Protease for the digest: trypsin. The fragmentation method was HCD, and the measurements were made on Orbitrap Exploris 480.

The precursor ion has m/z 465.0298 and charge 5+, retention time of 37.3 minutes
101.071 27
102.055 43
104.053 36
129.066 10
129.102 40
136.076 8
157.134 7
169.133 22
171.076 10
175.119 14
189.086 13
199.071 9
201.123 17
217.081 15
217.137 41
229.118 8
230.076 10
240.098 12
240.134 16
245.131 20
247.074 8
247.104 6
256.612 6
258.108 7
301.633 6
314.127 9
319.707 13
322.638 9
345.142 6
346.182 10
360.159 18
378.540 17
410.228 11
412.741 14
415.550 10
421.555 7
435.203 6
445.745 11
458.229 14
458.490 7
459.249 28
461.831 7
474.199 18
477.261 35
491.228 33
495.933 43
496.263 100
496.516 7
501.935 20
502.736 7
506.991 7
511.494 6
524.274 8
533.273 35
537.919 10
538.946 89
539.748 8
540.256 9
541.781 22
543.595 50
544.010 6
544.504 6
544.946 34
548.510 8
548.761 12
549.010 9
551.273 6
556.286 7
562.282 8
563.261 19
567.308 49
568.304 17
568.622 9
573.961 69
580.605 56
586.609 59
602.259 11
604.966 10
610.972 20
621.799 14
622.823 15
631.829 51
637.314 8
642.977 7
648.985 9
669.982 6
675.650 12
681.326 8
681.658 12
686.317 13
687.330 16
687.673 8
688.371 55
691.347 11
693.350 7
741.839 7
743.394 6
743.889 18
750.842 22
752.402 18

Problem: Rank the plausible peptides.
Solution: IMDNQSEQLEGKEKKQMER
Conf.: very strong, 99%

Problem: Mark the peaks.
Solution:
573.961 y14^3
688.371 y11^2
631.829 y10^2
567.308 y9^2
102.055 Imm-E
217.137 a2
104.053 Imm-M
544.946 y13^3
459.249 y11^3
101.071 Imm-Q
501.935 y12^3
245.131 b2
563.261 y4
752.402 y12^2
743.889 y12-NH3^2
474.199 b4
360.159 b3
378.540 y9^3
622.823 y10-H2O^2
175.119 y1
410.228 y6^2
602.259 b5
346.182 y5^2
421.555 y10^3
435.203 y3
345.142 int QSE
743.394 y12-H2O^2

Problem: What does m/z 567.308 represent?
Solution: m/z 567.308 represents y9^2, namely the last 9 residues (GKEKKQMER), charge 2+.

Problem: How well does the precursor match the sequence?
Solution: With a calculated m/z of 465.0303, the error comes to -1.1 ppm.